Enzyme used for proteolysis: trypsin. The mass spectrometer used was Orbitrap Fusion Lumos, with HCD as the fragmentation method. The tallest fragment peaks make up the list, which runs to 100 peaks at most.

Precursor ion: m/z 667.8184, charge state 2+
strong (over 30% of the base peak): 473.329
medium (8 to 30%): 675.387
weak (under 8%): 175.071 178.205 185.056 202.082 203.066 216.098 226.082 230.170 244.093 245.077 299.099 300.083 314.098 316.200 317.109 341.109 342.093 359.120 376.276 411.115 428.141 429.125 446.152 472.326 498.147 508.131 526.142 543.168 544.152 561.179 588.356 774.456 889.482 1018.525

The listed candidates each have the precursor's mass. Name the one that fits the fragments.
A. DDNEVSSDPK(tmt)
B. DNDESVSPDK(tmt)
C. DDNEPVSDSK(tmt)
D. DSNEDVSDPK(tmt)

D (DSNEDVSDPK(tmt)).

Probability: 99%
Marked peaks: 473.329 y(2)+ | 675.387 y(4)+ | 376.276 y(1)+ | 889.482 y(6)+ | 230.170 intact tag | 774.456 y(5)+ | 359.120 internal NED | 244.093 internal NE | 588.356 y(3)+ | 446.152 b(4)+ | 544.152 b(5)-NH3+ | 561.179 b(5)+ | 203.066 b(2)+ | 299.099 b(3)-H2O+ | 185.056 b(2)-H2O+ | 429.125 b(4)-NH3+ | 226.082 internal NE-H2O | 317.109 b(3)+ | 175.071 a(2)+ | 341.109 internal NED-H2O | 428.141 b(4)-H2O+ | 202.082 internal SN | 543.168 b(5)-H2O+ | 1018.525 y(7)+ | 300.083 b(3)-NH3+ | 245.077 internal ED | 216.098 internal NE-CO